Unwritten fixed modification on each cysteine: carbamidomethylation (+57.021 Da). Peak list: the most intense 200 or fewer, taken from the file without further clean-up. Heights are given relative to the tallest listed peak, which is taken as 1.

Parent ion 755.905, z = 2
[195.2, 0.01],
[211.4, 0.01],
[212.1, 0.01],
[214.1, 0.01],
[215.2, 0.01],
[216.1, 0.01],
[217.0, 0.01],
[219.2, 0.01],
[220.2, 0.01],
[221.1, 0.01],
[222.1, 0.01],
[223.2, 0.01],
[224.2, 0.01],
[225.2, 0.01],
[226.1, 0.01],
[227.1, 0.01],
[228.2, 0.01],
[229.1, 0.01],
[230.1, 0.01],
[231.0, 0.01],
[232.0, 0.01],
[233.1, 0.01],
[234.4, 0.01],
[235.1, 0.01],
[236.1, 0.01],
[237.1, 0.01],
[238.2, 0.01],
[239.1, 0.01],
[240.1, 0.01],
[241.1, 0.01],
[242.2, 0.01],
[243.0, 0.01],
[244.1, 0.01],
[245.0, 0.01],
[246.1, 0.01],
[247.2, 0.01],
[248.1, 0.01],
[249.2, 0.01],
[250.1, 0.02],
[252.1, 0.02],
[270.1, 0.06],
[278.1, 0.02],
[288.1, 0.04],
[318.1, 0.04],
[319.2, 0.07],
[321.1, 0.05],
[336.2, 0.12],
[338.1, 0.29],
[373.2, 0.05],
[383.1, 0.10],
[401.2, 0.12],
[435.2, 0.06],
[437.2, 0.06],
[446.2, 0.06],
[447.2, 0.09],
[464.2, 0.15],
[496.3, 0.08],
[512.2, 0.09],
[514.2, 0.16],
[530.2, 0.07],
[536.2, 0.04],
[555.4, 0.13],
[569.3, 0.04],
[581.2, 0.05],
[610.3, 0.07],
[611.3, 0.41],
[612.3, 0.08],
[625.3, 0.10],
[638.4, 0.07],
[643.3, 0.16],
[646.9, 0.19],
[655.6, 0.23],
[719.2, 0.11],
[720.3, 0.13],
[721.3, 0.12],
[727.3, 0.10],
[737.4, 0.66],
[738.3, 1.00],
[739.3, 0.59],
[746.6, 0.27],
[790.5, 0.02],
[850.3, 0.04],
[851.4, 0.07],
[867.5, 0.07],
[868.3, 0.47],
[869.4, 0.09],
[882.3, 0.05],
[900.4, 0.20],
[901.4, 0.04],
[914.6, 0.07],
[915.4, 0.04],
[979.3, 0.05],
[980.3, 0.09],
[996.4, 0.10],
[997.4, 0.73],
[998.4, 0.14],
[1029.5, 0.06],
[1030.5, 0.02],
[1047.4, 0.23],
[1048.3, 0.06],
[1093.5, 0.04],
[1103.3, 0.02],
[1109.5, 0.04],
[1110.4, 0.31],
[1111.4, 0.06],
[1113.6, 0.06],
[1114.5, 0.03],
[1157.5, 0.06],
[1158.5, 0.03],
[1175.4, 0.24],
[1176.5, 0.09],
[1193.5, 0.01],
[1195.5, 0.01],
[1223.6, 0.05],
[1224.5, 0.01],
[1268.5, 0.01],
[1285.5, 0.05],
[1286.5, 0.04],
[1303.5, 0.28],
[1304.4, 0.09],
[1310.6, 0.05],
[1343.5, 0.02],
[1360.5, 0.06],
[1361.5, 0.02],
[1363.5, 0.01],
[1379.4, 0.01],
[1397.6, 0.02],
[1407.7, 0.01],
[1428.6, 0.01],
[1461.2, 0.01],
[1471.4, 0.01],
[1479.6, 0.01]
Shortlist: {"ISSLLEEQFQQGK(+4)": "99%"}
Chemical formula: C66H103[2H]4N17O23
Explained intensity: 63%
Backbone bonds with an ion: 11 of 12
Protein: Small ribosomal subunit protein eS8 (RPS8, P62241)
Protein positions: 158-170
Precursor neutral mass: 1509.795 Da
Assigned peaks: 270.1 (b3-H2O); 288.1 (b3); 318.1 (y3-H2O); 336.2 (y3); 373.2 (a4); 383.1 (b4-H2O); 401.2 (b4); 446.2 (y4-H2O); 447.2 (y4-NH3); 464.2 (y4); 496.3 (b5-H2O); 514.2 (b5); 611.3 (y5); 612.3 (y5 M+1); 625.3 (b6-H2O); 643.3 (b6); 646.9 (y11-H2O^2+); 655.6 (y11^2+); 739.3 (y6); 746.6 (precursor-H2O^2+); 850.3 (y7-H2O); 868.3 (y7); 869.4 (y7 M+1); 882.3 (b8-H2O); 900.4 (b8); 901.4 (b8 M+1); 979.3 (y8-H2O); 980.3 (y8-NH3); 997.4 (y8); 998.4 (y8 M+1); 1029.5 (b9-H2O); 1047.4 (b9); 1048.3 (b9 M+1); 1093.5 (y9-NH3); 1110.4 (y9); 1111.4 (y9 M+1); 1157.5 (b10-H2O); 1175.4 (b10); 1176.5 (b10 M+1); 1223.6 (y10); 1224.5 (y10 M+1); 1285.5 (b11-H2O); 1303.5 (b11); 1304.4 (b11 M+1); 1310.6 (y11); 1343.5 (b12-NH3); 1360.5 (b12); 1361.5 (b12 M+1)

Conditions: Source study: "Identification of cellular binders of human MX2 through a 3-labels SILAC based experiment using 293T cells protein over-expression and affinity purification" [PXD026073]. This one is from Homo sapiens. Sample details: strain: 293T; material: cell lysate; extract: streptavidin affinity purification. Digestion enzyme: trypsin. The instrument was LTQ Orbitrap Velos. Fragments were measured at unit resolution, so match them within 0.5 m/z.